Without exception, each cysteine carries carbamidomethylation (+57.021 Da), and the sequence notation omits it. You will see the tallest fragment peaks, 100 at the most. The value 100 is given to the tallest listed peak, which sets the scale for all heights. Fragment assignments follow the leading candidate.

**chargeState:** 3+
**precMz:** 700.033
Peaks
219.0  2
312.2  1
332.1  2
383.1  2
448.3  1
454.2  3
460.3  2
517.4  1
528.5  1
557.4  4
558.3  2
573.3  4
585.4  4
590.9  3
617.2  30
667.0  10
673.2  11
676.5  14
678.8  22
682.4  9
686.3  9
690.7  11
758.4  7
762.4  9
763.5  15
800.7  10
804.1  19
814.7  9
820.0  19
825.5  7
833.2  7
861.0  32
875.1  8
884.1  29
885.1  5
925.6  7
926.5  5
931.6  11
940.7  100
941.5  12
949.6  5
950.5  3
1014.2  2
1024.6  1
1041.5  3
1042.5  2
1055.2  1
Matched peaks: 332.1: b3; 460.3: b4; 557.4: y4-H2O; 573.3: b5; 585.4: y9 2+; 676.5: y16 3+; 686.3: b6; 762.4: b13 2+; 763.5: y12 2+; 814.7: b7; 820.0: y13 2+; 825.5: y6; 875.1: y14-H2O 2+; 884.1: y14 2+; 931.6: y15-H2O 2+; 940.7: y15 2+; 1041.5: y8; 1042.5: y8 iso1
Rank 1: AM[Oxidation]LQLLQDKDTYSW[Oxidation]LLK
How sure: 0.70
Runners-up: anything else (0.30)
Precursor neutral mass: 2097.077 Da

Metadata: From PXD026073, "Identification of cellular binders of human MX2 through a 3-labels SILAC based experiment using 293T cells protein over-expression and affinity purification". The sample was obtained from Homo sapiens. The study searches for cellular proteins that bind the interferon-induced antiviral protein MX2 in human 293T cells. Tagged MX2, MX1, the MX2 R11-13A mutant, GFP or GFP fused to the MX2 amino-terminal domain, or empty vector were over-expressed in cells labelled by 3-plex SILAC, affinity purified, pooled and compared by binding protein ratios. Experimental condition: strain: 293T; material: cell lysate; extract: streptavidin affinity purification. Digestion of the proteins employed trypsin. Data acquired on LTQ Orbitrap Velos. MS2 resolution: low (0.5 m/z tolerance).